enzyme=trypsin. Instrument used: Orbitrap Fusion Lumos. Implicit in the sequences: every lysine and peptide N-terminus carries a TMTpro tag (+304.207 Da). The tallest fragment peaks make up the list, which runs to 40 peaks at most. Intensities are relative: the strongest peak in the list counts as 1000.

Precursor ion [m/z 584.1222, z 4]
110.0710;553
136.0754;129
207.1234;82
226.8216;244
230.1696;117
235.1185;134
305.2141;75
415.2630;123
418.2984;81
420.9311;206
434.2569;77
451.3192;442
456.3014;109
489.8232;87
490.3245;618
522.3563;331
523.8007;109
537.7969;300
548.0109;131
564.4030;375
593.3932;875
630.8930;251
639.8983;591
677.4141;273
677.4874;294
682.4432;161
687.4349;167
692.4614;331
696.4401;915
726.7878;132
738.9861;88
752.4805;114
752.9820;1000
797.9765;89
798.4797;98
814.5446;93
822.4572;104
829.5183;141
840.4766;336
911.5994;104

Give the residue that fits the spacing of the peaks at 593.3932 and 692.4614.
The observed gap, 99.0682, agrees with the residue mass of valine (V), 99.0684.

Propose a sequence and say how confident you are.
EIKPTTILHVAAK
ID confidence: 0.99

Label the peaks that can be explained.
752.9820  b8++
696.4401  b7++
593.3932  y3+
490.3245  b3++
639.8983  b6++
110.0710  H immonium
451.3192  y1+
522.3563  y2+
692.4614  y4+
630.8930  b6-H2O++
687.4349  b7-H2O++
829.5183  y5+
548.0109  b9+++
415.2630  y5++
434.2569  b1+
305.2141  whole tag
Probably co-isolated: IATSYPHLLK (3+, m/z 584.36): y2+ 564.4030, b4+ 677.4141, y3+ 677.4874, y4+ 814.5446, b5+ 840.4766, y5+ 911.5994